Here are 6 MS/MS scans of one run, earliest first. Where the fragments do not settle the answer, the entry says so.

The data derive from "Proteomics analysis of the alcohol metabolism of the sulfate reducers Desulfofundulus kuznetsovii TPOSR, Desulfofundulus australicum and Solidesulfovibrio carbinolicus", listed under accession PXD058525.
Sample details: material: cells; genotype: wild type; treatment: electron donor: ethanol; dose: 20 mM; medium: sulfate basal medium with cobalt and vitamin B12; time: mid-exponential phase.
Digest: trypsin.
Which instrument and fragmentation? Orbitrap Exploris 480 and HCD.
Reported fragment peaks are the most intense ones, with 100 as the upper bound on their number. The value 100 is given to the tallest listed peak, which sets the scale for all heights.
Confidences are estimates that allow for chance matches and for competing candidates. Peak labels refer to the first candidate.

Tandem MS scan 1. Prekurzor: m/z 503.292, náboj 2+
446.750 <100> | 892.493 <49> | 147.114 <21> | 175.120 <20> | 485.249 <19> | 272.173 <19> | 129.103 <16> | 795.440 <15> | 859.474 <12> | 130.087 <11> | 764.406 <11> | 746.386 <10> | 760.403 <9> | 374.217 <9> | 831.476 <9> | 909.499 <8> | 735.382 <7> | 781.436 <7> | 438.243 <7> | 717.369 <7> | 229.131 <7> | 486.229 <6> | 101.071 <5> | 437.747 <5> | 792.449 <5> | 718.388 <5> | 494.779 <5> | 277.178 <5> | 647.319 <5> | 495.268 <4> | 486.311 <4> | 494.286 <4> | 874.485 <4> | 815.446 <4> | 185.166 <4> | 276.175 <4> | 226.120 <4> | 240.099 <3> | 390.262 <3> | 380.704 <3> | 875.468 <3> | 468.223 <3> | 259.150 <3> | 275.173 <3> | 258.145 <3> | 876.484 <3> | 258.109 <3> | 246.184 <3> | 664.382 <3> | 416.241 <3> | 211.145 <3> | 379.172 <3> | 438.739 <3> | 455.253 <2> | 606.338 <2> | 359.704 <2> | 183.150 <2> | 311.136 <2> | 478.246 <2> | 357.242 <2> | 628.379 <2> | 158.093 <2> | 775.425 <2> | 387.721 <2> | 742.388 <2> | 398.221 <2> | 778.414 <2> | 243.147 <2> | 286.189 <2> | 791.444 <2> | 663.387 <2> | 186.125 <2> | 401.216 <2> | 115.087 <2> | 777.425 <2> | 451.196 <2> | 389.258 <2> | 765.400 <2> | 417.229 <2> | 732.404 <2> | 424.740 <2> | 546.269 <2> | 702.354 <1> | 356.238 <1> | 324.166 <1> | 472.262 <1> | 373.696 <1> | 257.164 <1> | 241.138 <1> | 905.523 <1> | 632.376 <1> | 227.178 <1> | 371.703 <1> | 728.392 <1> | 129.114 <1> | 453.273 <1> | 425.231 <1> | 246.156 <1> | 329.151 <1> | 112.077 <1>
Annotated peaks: 129.103 (y1-18), 129.114 (R immonium), 130.087 (y1-17), 147.114 (y1), 183.150 (a2), 211.145 (b2), 246.184 (y2), 371.703 (b6-18(2+)), 380.704 (b6(2+)), 398.221 (y6(2+)), 417.229 (internal-PYR), 437.747 (y7-18(2+)), 446.750 (y7(2+)), 494.286 (p-18(2+)), 494.779 (p-17(2+)), 546.269 (internal-PYRE), 632.376 (y5), 647.319 (internal-PYRET), 732.404 (a6), 742.388 (b6-18), 746.386 (internal-PYRETV), 760.403 (b6), 777.425 (y6-18), 778.414 (y6-17), 795.440 (y6), 831.476 (a7), 859.474 (b7), 874.485 (y7-18), 875.468 (y7-17), 892.493 (y7)
Peptide call: IPYRETVK (confidence 0.75) / another sequence or form (confidence 0.25)

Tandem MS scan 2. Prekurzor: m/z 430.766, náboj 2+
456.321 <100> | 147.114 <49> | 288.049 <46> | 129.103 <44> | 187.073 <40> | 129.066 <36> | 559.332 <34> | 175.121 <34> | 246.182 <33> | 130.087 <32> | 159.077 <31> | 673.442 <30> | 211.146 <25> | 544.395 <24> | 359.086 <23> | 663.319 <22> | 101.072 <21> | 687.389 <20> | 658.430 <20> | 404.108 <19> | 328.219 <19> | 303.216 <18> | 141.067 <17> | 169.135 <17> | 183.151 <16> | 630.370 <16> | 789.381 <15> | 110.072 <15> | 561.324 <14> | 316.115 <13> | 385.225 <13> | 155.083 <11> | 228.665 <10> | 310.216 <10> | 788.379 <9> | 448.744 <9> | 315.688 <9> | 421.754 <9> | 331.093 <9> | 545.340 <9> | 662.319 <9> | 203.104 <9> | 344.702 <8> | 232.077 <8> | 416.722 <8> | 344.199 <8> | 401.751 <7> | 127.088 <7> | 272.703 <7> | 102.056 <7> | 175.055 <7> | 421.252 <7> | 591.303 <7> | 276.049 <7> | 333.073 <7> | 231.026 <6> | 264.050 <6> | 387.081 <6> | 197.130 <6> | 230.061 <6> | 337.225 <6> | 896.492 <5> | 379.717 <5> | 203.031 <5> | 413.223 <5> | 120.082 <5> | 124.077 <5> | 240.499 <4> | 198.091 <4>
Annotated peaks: 102.056 (E immonium), 175.121 (y1), 203.104 (b2), 303.216 (y2), 545.340 (y4), 658.430 (y5)
Peptide call: TTLEIKR (confidence 0.50) / another sequence or form (confidence 0.50)

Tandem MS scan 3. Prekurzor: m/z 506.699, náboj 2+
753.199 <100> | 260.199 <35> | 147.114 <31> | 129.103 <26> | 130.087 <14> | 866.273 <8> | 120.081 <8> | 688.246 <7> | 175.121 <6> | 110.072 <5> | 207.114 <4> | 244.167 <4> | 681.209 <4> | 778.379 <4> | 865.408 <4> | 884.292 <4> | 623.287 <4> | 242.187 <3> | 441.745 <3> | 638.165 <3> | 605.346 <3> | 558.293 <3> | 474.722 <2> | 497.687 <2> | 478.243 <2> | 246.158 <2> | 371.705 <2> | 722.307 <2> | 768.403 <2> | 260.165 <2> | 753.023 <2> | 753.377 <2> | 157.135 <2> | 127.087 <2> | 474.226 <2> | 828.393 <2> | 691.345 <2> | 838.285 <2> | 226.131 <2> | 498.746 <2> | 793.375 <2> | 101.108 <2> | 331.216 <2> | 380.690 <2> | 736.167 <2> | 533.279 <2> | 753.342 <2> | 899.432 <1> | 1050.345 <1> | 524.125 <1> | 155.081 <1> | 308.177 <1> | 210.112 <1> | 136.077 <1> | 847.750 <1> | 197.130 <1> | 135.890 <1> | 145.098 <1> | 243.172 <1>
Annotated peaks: no assignments
Peptide call: no peptide assigned

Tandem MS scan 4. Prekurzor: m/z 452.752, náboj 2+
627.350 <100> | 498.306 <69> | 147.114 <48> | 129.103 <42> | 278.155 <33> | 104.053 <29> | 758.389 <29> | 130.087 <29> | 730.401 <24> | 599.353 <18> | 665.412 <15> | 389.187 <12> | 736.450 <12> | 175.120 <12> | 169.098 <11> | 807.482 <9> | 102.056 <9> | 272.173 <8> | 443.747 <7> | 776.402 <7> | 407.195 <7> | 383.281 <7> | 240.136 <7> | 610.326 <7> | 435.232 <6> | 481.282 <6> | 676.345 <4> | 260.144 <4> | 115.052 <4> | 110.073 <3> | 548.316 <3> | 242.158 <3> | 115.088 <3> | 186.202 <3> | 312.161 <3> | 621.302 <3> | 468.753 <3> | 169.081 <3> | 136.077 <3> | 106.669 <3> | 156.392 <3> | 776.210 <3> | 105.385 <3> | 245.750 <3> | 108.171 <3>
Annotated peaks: 102.056 (E immonium), 104.053 (M immonium), 129.103 (y1-18), 130.087 (y1-17), 147.114 (y1), 260.144 (y2-18), 278.155 (y2), 383.281 (b3), 389.187 (y3-18), 407.195 (y3), 443.747 (p-18(2+)), 481.282 (b4-17), 498.306 (b4), 599.353 (a5), 610.326 (b5-17), 627.350 (b5), 730.401 (a6), 758.389 (b6)
Peptide call: RLIDEMK (confidence 0.55) / another sequence or form (confidence 0.45)

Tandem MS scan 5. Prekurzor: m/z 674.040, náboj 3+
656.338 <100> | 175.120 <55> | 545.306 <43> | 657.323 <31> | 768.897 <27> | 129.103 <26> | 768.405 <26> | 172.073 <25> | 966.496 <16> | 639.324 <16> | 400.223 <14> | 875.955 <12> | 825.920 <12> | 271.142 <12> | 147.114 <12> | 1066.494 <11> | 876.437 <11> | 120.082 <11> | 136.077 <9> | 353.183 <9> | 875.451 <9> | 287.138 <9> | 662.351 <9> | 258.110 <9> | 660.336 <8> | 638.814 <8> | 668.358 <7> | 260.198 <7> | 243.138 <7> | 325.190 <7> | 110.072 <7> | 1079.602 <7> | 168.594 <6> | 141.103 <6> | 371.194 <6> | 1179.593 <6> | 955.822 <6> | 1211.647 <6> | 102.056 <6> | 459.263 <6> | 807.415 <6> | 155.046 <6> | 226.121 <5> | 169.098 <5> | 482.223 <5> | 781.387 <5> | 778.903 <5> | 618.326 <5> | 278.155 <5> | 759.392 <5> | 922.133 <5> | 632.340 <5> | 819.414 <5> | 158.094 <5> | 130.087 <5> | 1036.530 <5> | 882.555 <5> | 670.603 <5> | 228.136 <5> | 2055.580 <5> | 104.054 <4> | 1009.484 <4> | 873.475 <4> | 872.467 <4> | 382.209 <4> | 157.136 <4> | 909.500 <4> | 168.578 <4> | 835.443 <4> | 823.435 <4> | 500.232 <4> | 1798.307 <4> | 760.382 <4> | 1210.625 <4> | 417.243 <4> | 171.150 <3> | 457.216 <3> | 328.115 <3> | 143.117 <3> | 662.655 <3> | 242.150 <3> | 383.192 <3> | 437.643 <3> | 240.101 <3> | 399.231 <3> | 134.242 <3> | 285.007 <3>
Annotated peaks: no assignments
Peptide call: no peptide assigned

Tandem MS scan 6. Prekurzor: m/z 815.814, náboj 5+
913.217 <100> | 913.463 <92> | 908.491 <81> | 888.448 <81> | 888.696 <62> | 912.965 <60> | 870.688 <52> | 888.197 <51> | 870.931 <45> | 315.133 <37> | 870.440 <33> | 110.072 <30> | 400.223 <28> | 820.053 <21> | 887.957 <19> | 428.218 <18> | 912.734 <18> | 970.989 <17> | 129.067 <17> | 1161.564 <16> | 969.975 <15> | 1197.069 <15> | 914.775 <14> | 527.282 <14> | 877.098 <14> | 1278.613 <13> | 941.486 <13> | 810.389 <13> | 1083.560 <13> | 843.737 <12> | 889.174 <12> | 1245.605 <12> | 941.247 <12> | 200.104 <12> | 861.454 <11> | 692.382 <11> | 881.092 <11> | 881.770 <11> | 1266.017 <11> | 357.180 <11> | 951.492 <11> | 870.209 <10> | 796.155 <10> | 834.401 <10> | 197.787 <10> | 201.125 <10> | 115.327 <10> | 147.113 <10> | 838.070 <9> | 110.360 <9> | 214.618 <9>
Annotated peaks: 110.072 (H immonium), 129.067 (b2), 147.113 (y1), 200.104 (b3), 315.133 (b4), 400.223 (a5), 428.218 (b5), 527.282 (b6), 908.491 (y8)
Peptide call: AGADIVAPSDMMDGRVAAIREALDEAGFSHIPIMSYAVK (confidence 0.60) / another sequence or form (confidence 0.40)